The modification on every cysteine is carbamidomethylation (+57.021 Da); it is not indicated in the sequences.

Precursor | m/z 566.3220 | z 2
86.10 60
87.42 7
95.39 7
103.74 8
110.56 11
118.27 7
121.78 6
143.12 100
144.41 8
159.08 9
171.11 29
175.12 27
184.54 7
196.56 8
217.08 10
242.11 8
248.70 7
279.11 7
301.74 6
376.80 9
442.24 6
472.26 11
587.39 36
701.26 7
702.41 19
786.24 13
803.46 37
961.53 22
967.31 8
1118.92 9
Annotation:
y1 +R 175.12
y5 587.39
y6 +D 702.41
y7 +T 803.46
y9 +GT 961.53
b2 +GL 171.11
y9-18^2 472.26
a2 143.12
int GT 159.08
int TD 217.08
immonium L/I 86.10
Top hit: GLGTTDSVLIR
Confidence in the match: 0.99
Modified residues: none
Calculated monoisotopic mass: 1130.6295 Da
Mass error: -0.1 ppm
Share of listed intensity explained: 71%
Backbone bonds with an ion: 5 of 10
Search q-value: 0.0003
From protein: Annexin (ANXA4, A0A671WMU2)
Location: 278-288

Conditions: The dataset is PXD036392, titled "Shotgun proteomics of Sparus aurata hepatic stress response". The specimen is from Sparus aurata. Conditions of this sample: material: liver; trial: net handling; time: 45 days. Digested with trypsin. The instrument used was Q Exactive.